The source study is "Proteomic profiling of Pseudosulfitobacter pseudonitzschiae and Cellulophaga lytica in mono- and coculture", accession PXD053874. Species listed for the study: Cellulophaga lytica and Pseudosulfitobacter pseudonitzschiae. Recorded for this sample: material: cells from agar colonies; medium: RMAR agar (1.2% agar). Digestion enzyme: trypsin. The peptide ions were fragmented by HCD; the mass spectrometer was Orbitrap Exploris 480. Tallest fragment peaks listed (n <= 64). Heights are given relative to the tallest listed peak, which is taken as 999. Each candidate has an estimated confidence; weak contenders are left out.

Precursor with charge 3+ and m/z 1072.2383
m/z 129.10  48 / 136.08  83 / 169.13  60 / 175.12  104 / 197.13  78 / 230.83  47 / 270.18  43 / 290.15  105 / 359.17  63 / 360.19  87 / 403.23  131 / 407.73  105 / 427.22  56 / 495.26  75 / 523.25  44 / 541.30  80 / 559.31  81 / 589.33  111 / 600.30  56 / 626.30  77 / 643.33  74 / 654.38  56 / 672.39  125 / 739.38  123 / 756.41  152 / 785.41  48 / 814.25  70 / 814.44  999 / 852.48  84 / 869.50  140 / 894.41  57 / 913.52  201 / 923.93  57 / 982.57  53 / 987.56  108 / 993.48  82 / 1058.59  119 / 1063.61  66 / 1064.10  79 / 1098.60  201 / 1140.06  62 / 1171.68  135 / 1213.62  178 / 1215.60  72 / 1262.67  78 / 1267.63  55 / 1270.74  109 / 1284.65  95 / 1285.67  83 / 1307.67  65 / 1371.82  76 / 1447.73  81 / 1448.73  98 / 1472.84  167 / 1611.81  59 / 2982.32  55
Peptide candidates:
  GVIQNMLIIDPLTPVYYADGQVPQSVIDR (99%)
Mods: none
Molecular formula: C145H232N36O44S
Calculated monoisotopic mass: 3213.6744 Da
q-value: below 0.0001
Species: Cellulophaga lytica
Measured neutral mass: 3213.693 Da
Annotated peaks: y7+ (814.44); y10+ (1098.60); y8+ (913.52); y11+ (1213.62); b7+ (756.41); b8+ (869.50); y3+ (403.23); b7-NH3+ (739.38); y5+ (589.33); y2+ (290.15); y7++ (407.73); y1+ (175.12); y13+ 13C (1448.73); y12+ (1284.65); int PVY (360.19); b8-NH3+ (852.48); imm. Y (136.08); y13+ (1447.73); int PV (197.13); b6-NH3+ (626.30); b5-NH3+ (495.26); b6+ (643.33); int PV-CO (169.13); int DPLT (427.22); y12-NH3+ (1267.63); b9+ (982.57); a2+ (129.10); b3+ (270.18)